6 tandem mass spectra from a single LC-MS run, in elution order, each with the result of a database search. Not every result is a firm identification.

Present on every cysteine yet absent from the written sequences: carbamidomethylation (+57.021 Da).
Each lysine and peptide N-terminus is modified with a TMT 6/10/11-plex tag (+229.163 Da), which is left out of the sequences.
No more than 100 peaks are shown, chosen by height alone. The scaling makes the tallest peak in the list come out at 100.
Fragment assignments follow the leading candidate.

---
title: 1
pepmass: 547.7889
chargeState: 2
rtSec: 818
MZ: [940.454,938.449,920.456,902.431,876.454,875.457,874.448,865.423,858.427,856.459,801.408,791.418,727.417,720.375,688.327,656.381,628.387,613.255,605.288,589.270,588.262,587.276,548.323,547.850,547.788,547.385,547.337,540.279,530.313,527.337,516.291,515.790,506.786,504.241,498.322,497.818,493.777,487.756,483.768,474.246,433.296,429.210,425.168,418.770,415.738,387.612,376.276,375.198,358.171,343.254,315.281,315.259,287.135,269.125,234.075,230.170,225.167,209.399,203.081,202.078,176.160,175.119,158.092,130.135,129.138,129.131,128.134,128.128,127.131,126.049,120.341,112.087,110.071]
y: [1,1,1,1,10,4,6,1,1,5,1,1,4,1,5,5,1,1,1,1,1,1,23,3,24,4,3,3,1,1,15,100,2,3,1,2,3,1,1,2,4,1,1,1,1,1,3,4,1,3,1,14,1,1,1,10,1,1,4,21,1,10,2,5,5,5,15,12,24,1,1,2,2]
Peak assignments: prec-64^2 = 515.790, prec^2 = 547.788, tag reporter = 127.131, tag reporter = 128.134, prec-64^2 isotope = 516.291, a1 = 315.259, tag reporter = 128.128, y1 = 175.119, tag ion = 230.170, tag reporter = 129.138, tag reporter = 129.131, b4-64 = 656.381, tag reporter = 130.135, b6-64 = 856.459, y6-64 = 688.327, y3 = 375.198, b5-64 = 727.417, b1 = 343.254, y4 = 504.241, y1-17 = 158.092, immonium R-17 = 112.087, y5-17 = 588.262, b5 = 791.418, b4 = 720.375, y5 = 605.288, y2-17 = 287.135, y3-17 = 358.171, y5-17 isotope = 589.270, y5-18 = 587.276, b6 = 920.456, b3-64 = 527.337
First choice: IM[Oxidation]TEAER
Conf.: 0.95
Other possibilities: none close
Order not shown by the fragments: none

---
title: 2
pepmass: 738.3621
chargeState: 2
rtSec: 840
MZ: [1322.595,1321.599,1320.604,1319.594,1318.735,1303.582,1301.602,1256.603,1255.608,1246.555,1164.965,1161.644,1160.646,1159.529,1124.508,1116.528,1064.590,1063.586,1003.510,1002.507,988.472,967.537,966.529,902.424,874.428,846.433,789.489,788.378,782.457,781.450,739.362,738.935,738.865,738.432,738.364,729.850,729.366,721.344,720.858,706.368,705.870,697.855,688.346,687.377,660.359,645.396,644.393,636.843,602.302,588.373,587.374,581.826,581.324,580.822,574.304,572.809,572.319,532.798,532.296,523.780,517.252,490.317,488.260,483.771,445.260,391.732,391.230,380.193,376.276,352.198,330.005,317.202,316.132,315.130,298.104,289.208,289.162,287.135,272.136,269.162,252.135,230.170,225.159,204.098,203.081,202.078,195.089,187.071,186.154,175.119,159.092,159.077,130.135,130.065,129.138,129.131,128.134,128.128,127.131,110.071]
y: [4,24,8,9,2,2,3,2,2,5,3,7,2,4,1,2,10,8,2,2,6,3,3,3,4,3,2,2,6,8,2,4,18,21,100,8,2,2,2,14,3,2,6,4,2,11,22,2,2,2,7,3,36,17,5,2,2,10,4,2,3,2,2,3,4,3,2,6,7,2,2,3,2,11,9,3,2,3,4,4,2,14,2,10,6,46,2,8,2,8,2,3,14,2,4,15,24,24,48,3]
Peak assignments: prec^2 = 738.364, tag reporter = 127.131, tag reporter = 128.134, tag reporter = 128.128, prec^2 isotope = 738.865, tag reporter = 129.131, tag ion = 230.170, tag reporter = 130.135, prec-17^2 = 729.850, y1 = 175.119, b4 = 688.346, b6 = 988.472, b3 = 574.304, y9 = 1159.529, tag reporter = 129.138, b5 = 874.428, y2-17 = 272.136, b2 = 445.260, y7 = 902.424, b1 = 317.202, b9 = 1301.602, a5 = 846.433, a1 = 289.208, y6 = 788.378, prec^2 2nd isotope = 739.362, prec-18^2 = 729.366, y4 = 488.260, b7 = 1116.528, y2 = 289.162, y5 = 602.302, immonium W = 159.092
First choice: SQENWNQANR
Conf.: 0.99
Other possibilities: none close
Source protein: IucA/IucC family siderophore biosynthesis protein (EU348_10535, A0A411DMM2)
Order not shown by the fragments: none

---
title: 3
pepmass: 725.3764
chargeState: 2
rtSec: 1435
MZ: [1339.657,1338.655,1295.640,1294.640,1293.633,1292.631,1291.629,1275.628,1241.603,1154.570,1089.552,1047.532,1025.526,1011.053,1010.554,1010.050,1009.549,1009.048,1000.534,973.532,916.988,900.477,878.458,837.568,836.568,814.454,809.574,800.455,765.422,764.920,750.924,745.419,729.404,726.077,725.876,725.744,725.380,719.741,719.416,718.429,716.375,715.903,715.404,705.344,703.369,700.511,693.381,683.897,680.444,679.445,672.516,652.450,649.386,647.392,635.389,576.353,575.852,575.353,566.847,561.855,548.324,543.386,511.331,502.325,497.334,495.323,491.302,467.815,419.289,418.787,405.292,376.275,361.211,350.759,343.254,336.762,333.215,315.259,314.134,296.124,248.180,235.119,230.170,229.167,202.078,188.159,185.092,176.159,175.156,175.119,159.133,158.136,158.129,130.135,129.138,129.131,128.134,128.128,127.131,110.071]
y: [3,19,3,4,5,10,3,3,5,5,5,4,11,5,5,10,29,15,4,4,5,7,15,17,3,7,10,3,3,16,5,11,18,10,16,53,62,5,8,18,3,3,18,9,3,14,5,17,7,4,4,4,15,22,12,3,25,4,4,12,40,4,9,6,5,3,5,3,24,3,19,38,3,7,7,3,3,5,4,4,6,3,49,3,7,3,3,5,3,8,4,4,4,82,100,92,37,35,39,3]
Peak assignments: tag reporter = 129.138, tag reporter = 129.131, tag reporter = 130.135, prec^2 = 725.380, tag ion = 230.170, tag reporter = 127.131, tag reporter = 128.134, tag reporter = 128.128, prec^2 isotope = 725.876, y7 = 745.419, b4 = 705.344, y1 = 175.119, y10 = 1089.552, b8 = 1047.532, b1 = 361.211, prec-18^2 = 716.375, a1 = 333.215
First choice: MTQDLGTAVER
Conf.: 0.70
Other possibilities: none close

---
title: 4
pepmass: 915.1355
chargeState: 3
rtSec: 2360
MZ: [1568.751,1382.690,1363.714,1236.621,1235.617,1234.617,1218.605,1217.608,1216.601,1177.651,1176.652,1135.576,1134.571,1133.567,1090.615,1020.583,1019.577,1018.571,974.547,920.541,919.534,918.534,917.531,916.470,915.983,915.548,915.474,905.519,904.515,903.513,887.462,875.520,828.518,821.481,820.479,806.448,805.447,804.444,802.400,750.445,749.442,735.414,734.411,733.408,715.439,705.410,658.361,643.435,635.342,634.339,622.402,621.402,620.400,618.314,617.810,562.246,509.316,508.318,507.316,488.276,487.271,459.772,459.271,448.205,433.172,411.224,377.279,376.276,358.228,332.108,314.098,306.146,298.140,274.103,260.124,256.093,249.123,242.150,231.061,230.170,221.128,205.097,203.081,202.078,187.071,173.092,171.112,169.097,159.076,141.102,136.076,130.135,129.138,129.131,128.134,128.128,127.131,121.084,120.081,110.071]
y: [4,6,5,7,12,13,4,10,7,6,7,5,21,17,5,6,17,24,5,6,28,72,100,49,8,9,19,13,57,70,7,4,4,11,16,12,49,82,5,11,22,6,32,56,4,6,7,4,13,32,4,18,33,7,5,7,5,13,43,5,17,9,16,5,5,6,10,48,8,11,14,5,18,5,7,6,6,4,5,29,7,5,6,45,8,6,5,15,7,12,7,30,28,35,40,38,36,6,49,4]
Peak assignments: y6 = 917.531, b5 = 804.444, y6 isotope = 918.534, b6 = 903.513, b6 isotope = 904.515, b4 = 733.408, immonium F = 120.081, b5 isotope = 805.447, y1 = 376.276, y2 = 507.316, tag reporter = 128.134, tag reporter = 128.128, tag reporter = 127.131, tag reporter = 129.131, y3 = 620.400, b4 isotope = 734.411, b3 = 634.339, tag reporter = 130.135, tag ion = 230.170, tag reporter = 129.138, y6 2nd isotope = 919.534, y7 = 1018.571, y4 = 749.442, b8 isotope = 1134.571, PAE internal = 298.140, y3 isotope = 621.402, b8 = 1133.567, b2 = 487.271, y7 isotope = 1019.577, y6^2 = 459.271, y5 = 820.479, PA internal = 169.097, N[Deamidated]DT-18 internal = 314.098, y2 isotope = 508.318, b3 isotope = 635.342, b6 2nd isotope = 905.519, b9 = 1234.617, b5 2nd isotope = 806.448, b9 isotope = 1235.617, PA-28 internal = 141.102, N[Deamidated]DT internal = 332.108, y5 isotope = 821.481, y4 isotope = 750.445, b9-18 isotope = 1217.608, y1 isotope = 377.279, y6^2 isotope = 459.772, b1 = 358.228, GE internal = 187.071, TF-28 internal = 221.128, SA internal = 159.076, b9-18 = 1216.601, SAT internal = 260.124, y9 = 1176.652, b9 2nd isotope = 1236.621, TF internal = 249.123, GES-18 internal = 256.093, y7 2nd isotope = 1020.583, AT internal = 173.092, y9 isotope = 1177.651, PAEL internal = 411.224, b4 2nd isotope = 735.414, immonium F isotope = 121.084, y6 3rd isotope = 920.541, a4 = 705.410, VA internal = 171.112, FG internal = 205.097, N[Deamidated]D internal = 231.061, b2 isotope = 488.276, GES internal = 274.103, b8 2nd isotope = 1135.576, TFG internal = 306.146, y3 2nd isotope = 622.402, b9-18 2nd isotope = 1218.605, a6 = 875.520
First choice: QEFVAVN[Deamidated]DTFGESATPAELMK
Conf.: 0.95
Other possibilities: none close
Order not shown by the fragments: N7-D8, F10-E12, S13-A14

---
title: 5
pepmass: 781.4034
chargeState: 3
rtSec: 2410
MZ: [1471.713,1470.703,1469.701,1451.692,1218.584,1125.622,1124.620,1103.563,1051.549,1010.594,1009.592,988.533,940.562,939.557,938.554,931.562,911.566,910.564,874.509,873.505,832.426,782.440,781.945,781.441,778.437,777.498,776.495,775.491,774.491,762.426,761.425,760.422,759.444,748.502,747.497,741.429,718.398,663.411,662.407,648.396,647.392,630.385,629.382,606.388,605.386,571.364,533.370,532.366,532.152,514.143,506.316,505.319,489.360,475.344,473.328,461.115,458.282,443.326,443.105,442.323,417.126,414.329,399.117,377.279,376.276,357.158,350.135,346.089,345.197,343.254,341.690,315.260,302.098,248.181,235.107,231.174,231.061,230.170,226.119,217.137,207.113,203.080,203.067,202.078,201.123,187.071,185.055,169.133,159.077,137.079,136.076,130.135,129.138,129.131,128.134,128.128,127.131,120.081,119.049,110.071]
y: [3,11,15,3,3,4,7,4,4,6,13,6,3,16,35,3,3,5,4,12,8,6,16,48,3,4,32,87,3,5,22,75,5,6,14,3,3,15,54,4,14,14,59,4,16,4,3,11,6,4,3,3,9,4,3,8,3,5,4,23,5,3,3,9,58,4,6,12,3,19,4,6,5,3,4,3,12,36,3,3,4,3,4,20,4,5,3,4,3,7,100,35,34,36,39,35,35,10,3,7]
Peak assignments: immonium Y = 136.076, b5 = 775.491, y5 = 760.422, y4 = 629.382, y1 = 376.276, b4 = 662.407, tag reporter = 128.134, tag reporter = 129.131, tag ion = 230.170, tag reporter = 128.128, tag reporter = 130.135, tag reporter = 127.131, b6 = 938.554, tag reporter = 129.138, b5 isotope = 776.495, b2 = 442.323, y5 isotope = 761.425, b1 = 343.254, b6 isotope = 939.557, b3 = 605.386, b4 isotope = 663.411, b11 = 1469.701, a5 = 747.497, y4 isotope = 630.385, b7 = 1009.592, DDD internal = 346.089, DD internal = 231.061, y6 = 873.505, y3 = 532.366, b11 isotope = 1470.703, y1 isotope = 377.279, DDDD internal = 461.115, immonium Y isotope = 137.079, b8 = 1124.620, b7 isotope = 1010.594, y7 = 988.533, a1 = 315.260, YAD internal = 350.135, a5 isotope = 748.502, ADD internal = 302.098, ADDD internal = 417.126, a6 = 910.564, y5 2nd isotope = 762.426, AD internal = 187.071, b2 isotope = 443.326, YA internal = 235.107, DD-28 internal = 203.067, YA-28 internal = 207.113, y6 isotope = 874.509, y2 = 475.344, b5 2nd isotope = 777.498, b8 isotope = 1125.622, b3 isotope = 606.388, y8 = 1103.563, y3 isotope = 533.370, a2 = 414.329, b11-18 = 1451.692, tag ion isotope = 231.174, b11 2nd isotope = 1471.713, AD-28 internal = 159.077, b6 2nd isotope = 940.562, a6 isotope = 911.566, y9 = 1218.584
First choice: IVYGLYADDDDLMN[Ammonia-loss]GVK
Conf.: 0.75
Other possibilities: none close

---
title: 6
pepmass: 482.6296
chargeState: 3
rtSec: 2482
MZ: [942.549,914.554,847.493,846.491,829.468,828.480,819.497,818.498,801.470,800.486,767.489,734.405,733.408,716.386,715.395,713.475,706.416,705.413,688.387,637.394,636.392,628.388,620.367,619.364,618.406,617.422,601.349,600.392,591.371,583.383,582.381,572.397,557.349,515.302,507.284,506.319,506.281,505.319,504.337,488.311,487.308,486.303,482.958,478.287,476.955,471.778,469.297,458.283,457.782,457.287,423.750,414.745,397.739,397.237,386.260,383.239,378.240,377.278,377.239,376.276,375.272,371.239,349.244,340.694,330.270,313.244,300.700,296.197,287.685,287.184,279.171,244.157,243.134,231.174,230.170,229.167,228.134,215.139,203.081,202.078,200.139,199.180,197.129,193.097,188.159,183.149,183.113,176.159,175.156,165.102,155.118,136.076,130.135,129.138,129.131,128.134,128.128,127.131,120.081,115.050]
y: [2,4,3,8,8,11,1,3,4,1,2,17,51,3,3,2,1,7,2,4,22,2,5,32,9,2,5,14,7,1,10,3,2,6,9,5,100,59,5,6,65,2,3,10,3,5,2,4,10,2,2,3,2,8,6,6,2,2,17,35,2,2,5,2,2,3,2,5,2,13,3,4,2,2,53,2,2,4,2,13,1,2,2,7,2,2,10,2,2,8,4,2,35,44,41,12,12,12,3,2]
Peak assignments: b2 = 506.281, y2 = 487.308, tag ion = 230.170, b4 = 733.408, tag reporter = 129.138, tag reporter = 129.131, y1 = 376.276, tag reporter = 130.135, b3 = 619.364, b1 = 377.239, b4 isotope = 734.405, y3 = 600.392, tag reporter = 128.128, tag reporter = 128.134, tag reporter = 127.131, b5-18 = 828.480, a2 = 478.287, y3-18 = 582.381, b2 isotope = 507.284, b5 = 846.491, b5-17 = 829.468, a4 = 705.413, a3 = 591.371, y2 isotope = 488.311, b3-18 = 601.349, b3 isotope = 620.367, a1 = 349.244, EI-28 internal = 215.139, y2^2 = 244.157, a5 = 818.498, b4-18 = 715.395, b4-17 = 716.386, immonium F = 120.081, b5 isotope = 847.493, prec-17^3 = 476.955, y4 = 713.475, tag ion isotope = 231.174, EI internal = 243.134, b6-17 = 942.549, IN internal = 228.134, y1 isotope = 377.278, y3^2 = 300.700, y2-18 = 469.297, b1 isotope = 378.240, IN-28 internal = 200.139, a5 isotope = 819.497, a4 isotope = 706.416, y3-18 isotope = 583.383
First choice: FEINLLE[Dehydrated]K
Conf.: 0.90
Other possibilities: none close
Source protein: Large ribosomal subunit protein bL28 (rpmB, A0A1Z3W4J5)
Order not shown by the fragments: none

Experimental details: Material from Chryseobacterium sp. P567 was analysed. Sample conditions: strain: WX1; material: cells; time: 24 h; medium: doxycycline degradation medium. Proteolysis: trypsin. Data were collected with HCD fragmentation on Orbitrap Exploris 480.